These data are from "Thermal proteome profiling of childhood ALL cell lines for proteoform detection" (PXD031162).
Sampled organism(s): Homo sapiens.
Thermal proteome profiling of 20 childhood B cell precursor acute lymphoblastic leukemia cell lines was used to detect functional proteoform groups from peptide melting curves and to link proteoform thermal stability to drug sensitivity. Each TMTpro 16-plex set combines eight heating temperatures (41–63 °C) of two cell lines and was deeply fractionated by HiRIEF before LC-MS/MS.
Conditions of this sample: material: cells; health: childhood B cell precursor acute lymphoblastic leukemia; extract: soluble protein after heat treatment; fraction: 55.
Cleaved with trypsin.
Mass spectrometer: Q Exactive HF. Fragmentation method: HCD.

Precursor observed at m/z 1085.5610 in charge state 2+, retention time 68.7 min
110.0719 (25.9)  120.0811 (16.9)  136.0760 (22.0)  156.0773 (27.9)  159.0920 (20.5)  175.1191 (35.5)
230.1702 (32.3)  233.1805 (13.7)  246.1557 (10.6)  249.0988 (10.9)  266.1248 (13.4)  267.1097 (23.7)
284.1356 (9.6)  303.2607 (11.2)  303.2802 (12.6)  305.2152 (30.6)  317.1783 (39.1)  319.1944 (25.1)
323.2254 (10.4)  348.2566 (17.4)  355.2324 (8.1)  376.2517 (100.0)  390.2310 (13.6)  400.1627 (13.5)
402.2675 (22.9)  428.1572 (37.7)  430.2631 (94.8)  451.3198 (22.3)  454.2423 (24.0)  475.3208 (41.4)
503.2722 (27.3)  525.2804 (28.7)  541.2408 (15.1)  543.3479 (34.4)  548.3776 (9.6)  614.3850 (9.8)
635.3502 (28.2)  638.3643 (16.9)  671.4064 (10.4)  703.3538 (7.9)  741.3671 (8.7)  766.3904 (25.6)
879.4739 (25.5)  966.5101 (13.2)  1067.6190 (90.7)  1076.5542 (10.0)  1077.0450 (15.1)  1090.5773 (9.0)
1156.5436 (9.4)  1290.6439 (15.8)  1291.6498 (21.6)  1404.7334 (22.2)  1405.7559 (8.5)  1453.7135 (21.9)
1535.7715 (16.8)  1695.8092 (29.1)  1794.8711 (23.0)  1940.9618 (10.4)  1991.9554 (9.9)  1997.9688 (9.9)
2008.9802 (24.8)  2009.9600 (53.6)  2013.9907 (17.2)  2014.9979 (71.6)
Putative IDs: {"[TMTpro]-AVC[Carbamidomethyl]MLSNTTAIAEAWAR as its M+1 isotope": "more likely than not, 70%", "[TMTpro]-AVC[Carbamidomethyl]MLSN[Deamidated]TTAIAEAWAR": "less likely, 15%"}
Precursor neutral mass: 2169.107 Da (M+1 peak)
Fragment annotation, assuming the first:
- 376.2517: b1
- 475.3208: b2
- 175.1191: y1
- 305.2152: intact tag
- 635.3502: b3
- 503.2722: y4
- 766.3904: b4
- 879.4739: b5
- 1291.6498: y12 isotope
- 159.0920: immonium W
- 348.2566: a1
- 1290.6439: y12
- 966.5101: b6
- 246.1557: y2
- 1076.5542: precursor-NH3 2+
- 703.3538: y6